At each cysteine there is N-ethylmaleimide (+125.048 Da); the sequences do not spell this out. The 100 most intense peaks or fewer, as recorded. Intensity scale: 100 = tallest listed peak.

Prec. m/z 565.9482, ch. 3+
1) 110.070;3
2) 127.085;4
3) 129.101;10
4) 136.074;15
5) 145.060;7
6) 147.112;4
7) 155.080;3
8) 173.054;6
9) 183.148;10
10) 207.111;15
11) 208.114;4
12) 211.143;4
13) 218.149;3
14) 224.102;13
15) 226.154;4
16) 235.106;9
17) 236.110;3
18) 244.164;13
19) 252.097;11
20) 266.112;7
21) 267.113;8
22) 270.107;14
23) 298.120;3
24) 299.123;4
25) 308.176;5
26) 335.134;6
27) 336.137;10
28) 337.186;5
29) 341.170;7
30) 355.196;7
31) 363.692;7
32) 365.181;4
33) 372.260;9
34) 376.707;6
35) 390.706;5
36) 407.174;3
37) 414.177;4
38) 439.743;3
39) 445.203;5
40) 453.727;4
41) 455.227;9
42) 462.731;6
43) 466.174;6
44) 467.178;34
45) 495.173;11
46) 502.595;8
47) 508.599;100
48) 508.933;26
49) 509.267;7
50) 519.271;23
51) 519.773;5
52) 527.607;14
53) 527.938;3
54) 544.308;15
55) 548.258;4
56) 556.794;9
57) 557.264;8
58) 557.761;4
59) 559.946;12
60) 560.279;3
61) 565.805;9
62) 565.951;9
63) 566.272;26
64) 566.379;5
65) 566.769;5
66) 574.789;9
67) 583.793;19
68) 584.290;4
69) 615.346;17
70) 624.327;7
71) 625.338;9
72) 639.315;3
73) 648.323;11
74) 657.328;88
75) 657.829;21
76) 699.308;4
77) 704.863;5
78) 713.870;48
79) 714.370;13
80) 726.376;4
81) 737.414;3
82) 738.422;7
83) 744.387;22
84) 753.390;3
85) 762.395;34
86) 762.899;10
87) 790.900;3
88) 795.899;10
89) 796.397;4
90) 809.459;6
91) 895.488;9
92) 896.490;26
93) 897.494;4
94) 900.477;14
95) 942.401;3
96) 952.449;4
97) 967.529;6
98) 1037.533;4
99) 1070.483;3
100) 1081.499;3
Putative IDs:
  DGPLFEHGVEAGDKPK [99%]
Chemical formula: C75H114N20O25; Mass error: -2.1 ppm; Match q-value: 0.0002; From protein: dolichyl-phosphate-mannose--protein mannosyltransferase (FGENESH: predicted gene_1.351, A0A0K3C7N4); Location: 887-902; Species: Rhodotorula toruloides; Observed mass: 1694.823 Da
Peak labels: 147.112 -> y1 | 244.164 -> y2 | 372.260 -> y3 | 544.308 -> y5 | 615.346 -> y6 | 308.176 -> y6++ | 744.387 -> y7 | 900.477 -> y9 | 1037.533 -> y10 | 519.271 -> y10++ | 583.793 -> y11++ | 657.328 -> y12++ | 713.870 -> y13++ | 762.395 -> y14++ | 508.599 -> y14+++ | 790.900 -> y15++ | 527.607 -> y15+++ | 173.054 -> b2 | 270.107 -> b3 | 952.449 -> b9 | 1081.499 -> b10 | 129.101 -> y1-H2O | 226.154 -> y2-H2O | 726.376 -> y7-H2O | 363.692 -> y7-H2O++ | 574.789 -> y11-H2O++ | 648.323 -> y12-H2O++ | 704.863 -> y13-H2O++ | 753.390 -> y14-H2O++ | 252.097 -> b3-H2O | 365.181 -> b4-H2O | 145.060 -> a2 | 559.946 -> p-H2O+++ | 565.951 -> p+++ | 127.085 -> int(GP-CO) | 155.080 -> int(GP) | 183.148 -> int(PL-CO) | 211.143 -> int(PL) | 414.177 -> int(FEH) | 110.070 -> Imm-H | 508.933 -> y14+++ M+1 | 509.267 -> y14+++ M+2 | 519.773 -> y10++ M+1 | 527.938 -> y15+++ M+1 | 560.279 -> p-H2O+++ M+1 | 584.290 -> y11++ M+1 | 657.829 -> y12++ M+1 | 714.370 -> y13++ M+1 | 762.899 -> y14++ M+1

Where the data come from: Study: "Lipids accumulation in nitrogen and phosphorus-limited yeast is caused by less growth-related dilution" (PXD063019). Organisms in this study: Yarrowia lipolytica and Rhodotorula toruloides. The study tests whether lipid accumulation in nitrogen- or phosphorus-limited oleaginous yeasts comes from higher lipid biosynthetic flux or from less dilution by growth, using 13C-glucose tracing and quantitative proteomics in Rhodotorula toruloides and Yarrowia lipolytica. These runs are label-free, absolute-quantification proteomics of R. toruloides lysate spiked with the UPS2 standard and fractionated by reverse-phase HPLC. The sample: strain: IFO0880; material: cells; method: label-free data-dependent acquisition, Orbitrap Fusion Lumos. The digesting enzyme was trypsin. Fragmentation technique: HCD.